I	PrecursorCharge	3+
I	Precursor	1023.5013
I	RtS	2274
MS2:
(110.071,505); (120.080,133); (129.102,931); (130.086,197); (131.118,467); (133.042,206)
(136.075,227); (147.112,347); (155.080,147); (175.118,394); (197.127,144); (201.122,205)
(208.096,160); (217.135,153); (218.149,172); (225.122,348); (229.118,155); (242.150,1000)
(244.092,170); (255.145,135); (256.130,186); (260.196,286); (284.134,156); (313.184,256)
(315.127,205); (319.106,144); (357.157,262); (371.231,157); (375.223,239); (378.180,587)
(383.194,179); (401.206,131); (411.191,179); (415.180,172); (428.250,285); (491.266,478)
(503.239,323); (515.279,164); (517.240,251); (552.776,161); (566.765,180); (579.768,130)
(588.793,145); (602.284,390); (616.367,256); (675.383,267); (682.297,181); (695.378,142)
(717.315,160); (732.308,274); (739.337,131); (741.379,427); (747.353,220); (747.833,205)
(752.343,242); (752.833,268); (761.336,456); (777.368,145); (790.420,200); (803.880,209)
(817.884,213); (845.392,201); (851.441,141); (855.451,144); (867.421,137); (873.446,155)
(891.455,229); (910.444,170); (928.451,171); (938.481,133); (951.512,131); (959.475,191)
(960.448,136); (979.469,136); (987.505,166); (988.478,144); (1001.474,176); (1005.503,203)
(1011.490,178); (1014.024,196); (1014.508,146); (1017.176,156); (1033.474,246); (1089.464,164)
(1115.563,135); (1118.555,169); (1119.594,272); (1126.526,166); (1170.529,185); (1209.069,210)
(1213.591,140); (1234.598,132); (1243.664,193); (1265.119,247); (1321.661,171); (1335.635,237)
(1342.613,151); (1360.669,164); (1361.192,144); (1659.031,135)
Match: LKENNHC(cam)HVAC(cam)SALVTDDLTDAIIC(cam)AK
Est. probability: 90%
PTMs: carbamidomethylation on C7, carbamidomethylation on C11 and carbamidomethylation on C25 | Elemental formula: C127H210N38O44S3 | Monoisotopic mass: 3067.4525 Da | Mass error: +9.6 ppm | Explained intensity: 38% | Backbone bonds with an ion: 17 of 26 | Precursor neutral mass: 3067.482 Da
Fragment assignments:
147.112	y1
218.149	y2
378.180	y3
491.266	y4
675.383	y6
790.420	y7
891.455	y8
1119.594	y10
1234.598	y11
1335.635	y12
371.231	b3
1033.474	b8
517.240	b8^2
566.765	b9^2
602.284	b10^2
682.297	b11^2
761.336	b13^2
817.884	b14^2
867.421	b15^2
129.102	y1-H2O
130.086	y1-NH3
201.122	y2-NH3
873.446	y8-H2O
987.505	y9-NH3
960.448	y18-NH3^2
717.315	b12-NH3^2
752.343	b13-H2O^2
752.833	b13-NH3^2
319.106	AC(cam)S internal
401.206	LTDA internal
110.071	imm. H
133.042	imm. C(cam)

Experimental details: The sample: run type: standard. Fragmentation method: HCD. Source: synthetic peptides.